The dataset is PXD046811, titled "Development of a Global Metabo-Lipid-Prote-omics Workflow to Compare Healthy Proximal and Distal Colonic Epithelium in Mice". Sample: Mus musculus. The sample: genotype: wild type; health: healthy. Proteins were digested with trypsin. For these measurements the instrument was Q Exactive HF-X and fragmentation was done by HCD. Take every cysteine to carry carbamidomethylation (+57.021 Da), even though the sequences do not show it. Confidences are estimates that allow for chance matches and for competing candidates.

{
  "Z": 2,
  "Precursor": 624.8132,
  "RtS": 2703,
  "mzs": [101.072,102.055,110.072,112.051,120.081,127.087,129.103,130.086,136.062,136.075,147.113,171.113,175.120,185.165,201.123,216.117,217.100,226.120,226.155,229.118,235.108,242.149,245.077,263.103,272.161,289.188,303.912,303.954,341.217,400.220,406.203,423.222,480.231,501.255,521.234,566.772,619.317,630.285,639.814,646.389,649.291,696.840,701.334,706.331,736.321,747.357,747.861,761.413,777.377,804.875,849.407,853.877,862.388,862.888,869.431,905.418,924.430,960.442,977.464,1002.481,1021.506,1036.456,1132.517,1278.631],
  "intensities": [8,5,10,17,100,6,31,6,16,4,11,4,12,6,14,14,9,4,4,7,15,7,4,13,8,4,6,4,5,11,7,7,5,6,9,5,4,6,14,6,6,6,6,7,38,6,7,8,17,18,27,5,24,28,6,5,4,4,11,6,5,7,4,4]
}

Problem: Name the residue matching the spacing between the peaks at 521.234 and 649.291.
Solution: The gap equals 128.057 and corresponds to glutamine (Q), which has a residue mass of 128.059.

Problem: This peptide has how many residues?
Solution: Residue count: 12.

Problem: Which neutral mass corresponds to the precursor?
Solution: The calculation (m/z − 1.00728) × 2 returns 1247.612 Da.

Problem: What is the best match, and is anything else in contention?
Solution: TGLQLSQDSSGR
Chance of being right: 99%

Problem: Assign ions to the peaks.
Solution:
- 175.120: y(1)
- 406.203: y(4)
- 521.234: y(5)
- 649.291: y(6)
- 736.321: y(7)
- 849.407: y(8)
- 977.464: y(9)
- 272.161: b(3)
- 400.220: b(4)
- 960.442: y(9)-NH3
- 480.231: y(9)-H2O++
- 101.072: Imm-Q

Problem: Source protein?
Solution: Phospholipid transfer protein (Pltp, P55065), residues 127 to 138.